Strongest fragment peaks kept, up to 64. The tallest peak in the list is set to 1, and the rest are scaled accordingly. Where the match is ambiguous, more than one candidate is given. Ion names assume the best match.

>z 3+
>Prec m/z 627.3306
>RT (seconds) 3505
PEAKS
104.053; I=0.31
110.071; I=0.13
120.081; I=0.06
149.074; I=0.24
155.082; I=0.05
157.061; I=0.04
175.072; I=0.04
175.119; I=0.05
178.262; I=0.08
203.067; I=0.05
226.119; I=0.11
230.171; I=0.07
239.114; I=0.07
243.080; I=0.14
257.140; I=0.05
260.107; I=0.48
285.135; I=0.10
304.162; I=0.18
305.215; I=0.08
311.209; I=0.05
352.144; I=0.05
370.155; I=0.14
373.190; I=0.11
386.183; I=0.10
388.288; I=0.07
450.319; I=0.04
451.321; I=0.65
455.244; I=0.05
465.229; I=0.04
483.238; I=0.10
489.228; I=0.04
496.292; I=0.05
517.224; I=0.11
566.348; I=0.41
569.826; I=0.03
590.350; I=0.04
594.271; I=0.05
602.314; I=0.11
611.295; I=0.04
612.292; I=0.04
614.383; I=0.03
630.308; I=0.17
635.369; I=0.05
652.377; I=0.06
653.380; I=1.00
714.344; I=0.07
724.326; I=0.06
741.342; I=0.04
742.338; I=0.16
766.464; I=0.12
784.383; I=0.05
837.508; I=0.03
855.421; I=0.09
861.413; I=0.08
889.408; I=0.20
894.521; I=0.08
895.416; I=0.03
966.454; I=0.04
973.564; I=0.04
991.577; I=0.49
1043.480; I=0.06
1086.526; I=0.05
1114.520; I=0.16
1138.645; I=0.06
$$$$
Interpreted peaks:
451.321,y1 +K[+304.2071]
566.348,y2 +D
653.380,y3 +S
766.464,y4 +I
837.508,y5 +A
894.521,y6 +G
991.577,y7 +P
496.292,y7++
1138.645,y8 +F
569.826,y8++
260.107,b2 +MQ
373.190,b3 +I
742.338,b6 +MTH
889.408,b7 +F
1043.480,b9 +PG
1114.520,b10 +A
635.369,y3-H2O
973.564,y7-H2O
243.080,b2-NH3
724.326,b6-H2O
714.344,a6
861.413,a7
1086.526,a10
155.082,PG internal
175.072,SD-CO internal
203.067,SD internal
226.119,PGA internal
239.114,TH internal
257.140,HF-CO internal
285.135,HF internal
352.144,MTH-H2O internal
370.155,MTH internal
386.183,THF internal
483.238,IMTH internal
517.224,MTHF internal
104.053,immonium M
110.071,immonium H
120.081,immonium F
305.215,whole tag
Interpretation: MQIMTHFPGAISDK[+304.2071], probability 0.99
Calculated monoisotopic mass: 1878.9657 Da
Mass error: +2.3 ppm
Backbone bonds with an ion: 10 of 13
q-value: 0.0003
Observed mass: 1878.970 Da
Order not fixed by the main ion series: M1-Q2, M4-H6

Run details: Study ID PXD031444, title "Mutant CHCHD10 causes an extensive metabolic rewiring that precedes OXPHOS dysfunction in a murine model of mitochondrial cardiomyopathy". Organism of origin: Mus musculus. Sample conditions: material: heart. The proteins had been digested by trypsin. The fragmentation method was HCD, and the measurements were made on Orbitrap Fusion Lumos.